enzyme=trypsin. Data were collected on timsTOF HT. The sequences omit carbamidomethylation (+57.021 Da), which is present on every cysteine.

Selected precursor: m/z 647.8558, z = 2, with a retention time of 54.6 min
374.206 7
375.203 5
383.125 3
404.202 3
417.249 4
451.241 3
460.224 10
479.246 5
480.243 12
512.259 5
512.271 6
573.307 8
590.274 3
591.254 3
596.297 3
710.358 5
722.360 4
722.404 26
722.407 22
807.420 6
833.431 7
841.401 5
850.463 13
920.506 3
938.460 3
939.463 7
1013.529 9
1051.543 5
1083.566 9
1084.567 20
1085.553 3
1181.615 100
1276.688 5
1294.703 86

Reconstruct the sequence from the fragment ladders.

The 2+ precursor at m/z 647.8558 corresponds to a neutral mass of 1293.697 Da.

Beginning at water plus a proton (19.018), read the y ions from the C-terminus:
y? 375.203: +356.185 = residues not identified by this step
y? 512.271: +137.068 = H
y? 722.404: +210.133 = a mass that would fit L/I + P
y? 850.463: +128.059 = Q
y? 1013.529: +163.066 = Y
y? 1084.567: +71.038 = A
y? 1181.615: +97.048 = P
End of the y ladder to MH+: 113.09 = L/I

Starting from a proton (1.007), the b series reads from the N-terminus:
b? 573.307: +572.300 = residues not identified by this step
b? 920.506: +347.199 = residues not identified by this step
b? 1051.543: +131.037 = M
What is left from the last b ion to MH+ less water: 225.15 = a mass that would fit K + P

Reading, N- to C-terminus: LPAYQ(210.133 Da)HM(225.15 Da) (unresolved stretches are given as masses). I and L are not distinguished.

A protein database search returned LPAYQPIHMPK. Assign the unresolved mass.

The gap of 210.133 is PI, calculated 210.137.
The gap of 225.15 is PK, calculated 225.148.
Whole peptide: calculated 1293.690 Da, measured 1293.697.

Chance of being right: 99%
Assignments:
375.203  y3
460.224  internal PAYQ
479.246  internal PIHM
512.271  y4
573.307  b5
722.404  y6
833.431  y7-NH3
850.463  y7
920.506  b8
1013.529  y8
1051.543  b9
1084.567  y9
1181.615  y10
1294.703  prec